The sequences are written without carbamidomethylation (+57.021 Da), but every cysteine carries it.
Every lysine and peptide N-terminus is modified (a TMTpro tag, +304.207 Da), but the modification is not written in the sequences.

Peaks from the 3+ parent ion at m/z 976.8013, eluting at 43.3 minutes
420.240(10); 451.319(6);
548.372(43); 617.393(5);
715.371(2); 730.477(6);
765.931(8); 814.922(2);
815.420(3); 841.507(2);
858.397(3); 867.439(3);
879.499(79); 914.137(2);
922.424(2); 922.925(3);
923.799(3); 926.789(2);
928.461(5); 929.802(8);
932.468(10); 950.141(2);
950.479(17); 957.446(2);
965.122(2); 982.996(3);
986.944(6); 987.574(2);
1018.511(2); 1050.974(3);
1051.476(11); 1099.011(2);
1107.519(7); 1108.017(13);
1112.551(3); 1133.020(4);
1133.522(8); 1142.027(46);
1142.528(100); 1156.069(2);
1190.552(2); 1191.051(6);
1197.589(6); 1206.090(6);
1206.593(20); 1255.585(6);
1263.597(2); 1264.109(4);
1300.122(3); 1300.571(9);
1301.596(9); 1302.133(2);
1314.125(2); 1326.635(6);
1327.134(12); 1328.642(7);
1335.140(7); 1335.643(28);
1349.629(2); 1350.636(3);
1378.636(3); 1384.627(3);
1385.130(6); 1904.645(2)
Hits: {"DTSSTASCGEGTTRQEQLS(ph)PK": "99%"}
Modifications: phosphorylation on S19; Theoretical neutral mass: 2927.3829 Da; Precursor mass error: -0.3 ppm; Backbone bonds with an ion: 10 of 20; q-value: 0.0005; From protein: Nuclear receptor coactivator 3 (Ncoa3, O09000); Position in protein: 702-722; Protein's organism: Mus musculus; Precursor neutral mass: 2927.382 Da; Stretches of unproven order: T2-A6, S7-E10, G11-R14
Labelled peaks:
y1 451.319
y2 548.372
y3 715.371
y11^2 814.922
b1 420.240
b6 867.439
b10 1300.571
b14^2 858.397
b15^2 922.424
b16^2 986.944
b17^2 1050.974
b18^2 1107.519
y3-98 617.393
y4-98 730.477
y6-98 987.574
y11-98^2 765.931
y20-98^2 1206.090
b18-17^2 1099.011
b19-98^2 1142.027
b20-98^2 1190.552
y11^2 isotope 815.420
b15^2 isotope 922.925
b18^2 isotope 1108.017
b19-98^2 isotope 1142.528

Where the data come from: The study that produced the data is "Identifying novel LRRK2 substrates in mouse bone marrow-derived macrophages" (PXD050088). Species: Mus musculus. Sample conditions: material: bone marrow-derived macrophages. Protease used: trypsin. Note that the data were acquired on Orbitrap Eclipse with CID fragmentation.